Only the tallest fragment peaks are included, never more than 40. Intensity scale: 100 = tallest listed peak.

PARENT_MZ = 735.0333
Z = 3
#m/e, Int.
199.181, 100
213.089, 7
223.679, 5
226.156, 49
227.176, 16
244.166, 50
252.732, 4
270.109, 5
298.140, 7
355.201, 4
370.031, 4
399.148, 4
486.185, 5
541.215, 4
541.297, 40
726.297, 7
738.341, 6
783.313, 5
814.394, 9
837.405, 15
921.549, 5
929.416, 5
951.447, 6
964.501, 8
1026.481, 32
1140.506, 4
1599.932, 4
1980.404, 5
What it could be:
#1 LIPKPGDENVNPDGSEPAEPK	strong
Chemical formula: C95H151N25O35 | Explained intensity: 83% | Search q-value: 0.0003 | Order not shown by the fragments: P3-N9, G14-E16, P17-E19, P20-K21
Explained peaks: a2 at 199.181; int(PD) at 213.089; y2-H2O at 226.156; b2 at 227.176; y2 at 244.166; int(PGD) at 270.109; int(EPA) at 298.140; y3-H2O at 355.201; int(PGDE) at 399.148; int(PDGSE) at 486.185; y5 at 541.297; y8 at 814.394; y9 at 929.416; b9 at 964.501; y10 at 1026.481; y11 at 1140.506

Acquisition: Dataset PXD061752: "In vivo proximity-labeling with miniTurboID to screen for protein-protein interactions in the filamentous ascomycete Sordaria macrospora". Taxon: Sordaria macrospora. Experimental condition: material: mycelium, biotin affinity-enriched proteins; medium: Biomalt maize medium. The protease used was trypsin. Instrument | Q Exactive HF. Fragment m/z values are singly charged equivalents where a charge could be assigned, and as recorded otherwise.